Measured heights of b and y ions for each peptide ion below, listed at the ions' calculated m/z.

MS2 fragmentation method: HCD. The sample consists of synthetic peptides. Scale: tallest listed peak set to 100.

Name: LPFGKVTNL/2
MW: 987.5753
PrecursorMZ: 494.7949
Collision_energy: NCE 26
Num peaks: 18
132.102 2 y1
211.144 7 b2
246.145 2 y2
347.193 1 y3
358.213 1 b3
372.226 1 b7++
389.727 2 y7++
429.248 3 b8++
438.253 100 y8++
446.261 1 y4
543.329 1 b5
574.356 1 y5
631.377 9 y6
642.397 1 b6
743.445 2 b7
778.446 21 y7
857.488 2 b8
875.499 10 y8

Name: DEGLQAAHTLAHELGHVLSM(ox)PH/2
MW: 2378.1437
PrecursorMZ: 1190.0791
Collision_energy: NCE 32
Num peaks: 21
156.077 46 y1
245.077 10 b2
253.130 100 y2
302.098 15 b3
400.165 10 y3
415.182 11 b4
487.197 21 y4
543.241 5 b5
600.281 15 y5
614.278 8 b6
685.315 8 b7
699.349 9 y6
822.374 18 b8
836.408 7 y7
840.908 10 b16++
890.442 9 b17++
893.430 12 y8
923.422 17 b9
1036.506 16 b10
1107.543 15 b11
1135.556 7 y10

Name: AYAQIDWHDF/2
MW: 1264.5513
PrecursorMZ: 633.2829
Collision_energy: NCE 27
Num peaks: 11
166.086 100 y1
235.108 44 b2
281.113 6 y2
306.145 13 b3
418.172 19 y3
434.203 22 b4
604.251 18 y4
719.278 25 y5
832.362 36 y6
960.421 18 y7
1031.458 49 y8

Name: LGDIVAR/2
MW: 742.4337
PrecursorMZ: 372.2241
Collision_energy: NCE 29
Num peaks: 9
171.113 19 b2
175.119 16 y1
246.156 10 y2
286.140 21 b3
345.224 28 y3
399.224 2 b4
458.309 29 y4
573.336 43 y5
630.357 100 y6

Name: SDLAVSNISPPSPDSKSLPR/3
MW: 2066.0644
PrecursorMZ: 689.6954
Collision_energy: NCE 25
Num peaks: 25
175.119 1 y1
203.066 3 b2
272.172 2 y2
316.150 24 b3
387.187 30 b4
450.251 3 y8++
472.288 2 y4
486.256 16 b5
542.293 5 y10++
573.288 3 b6
590.820 66 y11++
634.336 68 y12++
687.331 2 b7
690.878 14 y13++
747.899 18 y14++
791.415 100 y15++
800.415 7 b8
840.949 45 y16++
876.468 24 y17++
887.447 4 b9
899.495 3 y8
933.010 3 y18++
1083.579 6 y10
1180.632 10 y11
1267.664 5 y12